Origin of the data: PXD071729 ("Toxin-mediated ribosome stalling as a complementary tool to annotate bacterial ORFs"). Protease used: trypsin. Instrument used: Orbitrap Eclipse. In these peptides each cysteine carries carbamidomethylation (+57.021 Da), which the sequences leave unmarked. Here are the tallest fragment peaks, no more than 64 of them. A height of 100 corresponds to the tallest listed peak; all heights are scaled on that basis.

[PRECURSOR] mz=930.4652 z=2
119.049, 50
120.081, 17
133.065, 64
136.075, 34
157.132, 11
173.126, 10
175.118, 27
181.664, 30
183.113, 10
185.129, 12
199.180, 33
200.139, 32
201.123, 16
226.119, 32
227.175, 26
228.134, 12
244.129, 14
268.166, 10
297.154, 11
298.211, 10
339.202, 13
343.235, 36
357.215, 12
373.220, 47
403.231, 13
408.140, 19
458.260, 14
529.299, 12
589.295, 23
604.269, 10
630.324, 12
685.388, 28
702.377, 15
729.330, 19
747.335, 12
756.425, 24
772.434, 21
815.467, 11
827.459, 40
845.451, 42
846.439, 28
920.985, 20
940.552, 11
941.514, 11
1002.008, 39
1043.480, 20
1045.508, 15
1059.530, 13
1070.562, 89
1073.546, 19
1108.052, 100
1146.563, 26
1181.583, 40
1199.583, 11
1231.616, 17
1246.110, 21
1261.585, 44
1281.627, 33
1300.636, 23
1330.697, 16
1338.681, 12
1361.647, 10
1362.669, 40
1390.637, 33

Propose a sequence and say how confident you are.
ISVGLEDTDDLIADIDR 99%

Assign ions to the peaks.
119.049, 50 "?"
120.081, 17 "?"
133.065, 64 "?"
136.075, 34 "?"
157.132, 11 "?"
173.126, 10 "a2"
175.118, 27 "y1"
181.664, 30 "?"
183.113, 10 "b2-H2O"
185.129, 12 "?"
199.180, 33 "?"
200.139, 32 "?"
201.123, 16 "b2"
226.119, 32 "?"
227.175, 26 "?"
228.134, 12 "?"
244.129, 14 "?"
268.166, 10 "?"
297.154, 11 "?"
298.211, 10 "?"
339.202, 13 "b4-H2O"
343.235, 36 "?"
357.215, 12 "b4"
373.220, 47 "?"
403.231, 13 "y3"
408.140, 19 "?"
458.260, 14 "?"
529.299, 12 "?"
589.295, 23 "y5"
604.269, 10 "?"
630.324, 12 "?"
685.388, 28 "?"
702.377, 15 "y6"
729.330, 19 "?"
747.335, 12 "?"
756.425, 24 "?"
772.434, 21 "?"
815.467, 11 "y7"
827.459, 40 "?"
845.451, 42 "?"
846.439, 28 "?"
920.985, 20 "?"
940.552, 11 "?"
941.514, 11 "?"
1002.008, 39 "?"
1043.480, 20 "?"
1045.508, 15 "y9"
1059.530, 13 "?"
1070.562, 89 "?"
1073.546, 19 "?"
1108.052, 100 "?"
1146.563, 26 "y10"
1181.583, 40 "?"
1199.583, 11 "?"
1231.616, 17 "?"
1246.110, 21 "?"
1261.585, 44 "y11"
1281.627, 33 "?"
1300.636, 23 "?"
1330.697, 16 "?"
1338.681, 12 "?"
1361.647, 10 "?"
1362.669, 40 "?"
1390.637, 33 "y12"

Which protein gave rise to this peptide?
O-succinylhomoserine sulfhydrylase (metZ, P9WGB5), residues 387 to 403.

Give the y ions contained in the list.
y1, y3, y5, y6, y7, y9, y10, y11 and y12.

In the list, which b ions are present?
b2 and b4.